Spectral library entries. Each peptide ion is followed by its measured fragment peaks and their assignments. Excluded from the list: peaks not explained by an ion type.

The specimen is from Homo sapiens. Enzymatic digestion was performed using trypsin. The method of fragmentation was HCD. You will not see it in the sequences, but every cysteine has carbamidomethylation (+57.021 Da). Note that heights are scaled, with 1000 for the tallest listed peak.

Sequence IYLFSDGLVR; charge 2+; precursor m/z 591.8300
120.081|226 Imm-F
136.076|603 Imm-Y
171.114|10 int. GL
175.120|118 y1+
207.113|40 int. FS-CO
233.165|68 int. LF-CO
235.109|26 int. FS
249.161|841 a2+
257.162|15 y2-NH3+
261.160|37 int. LF
277.156|576 b2+
390.241|61 b3+
444.294|356 y4+
559.323|90 y5+
646.354|454 y6+
775.414|34 y7-H2O+
776.399|15 y7-NH3+
793.423|752 y7+
888.501|33 y8-H2O+
906.507|1000 y8+
1069.571|207 y9+
Confidence: strong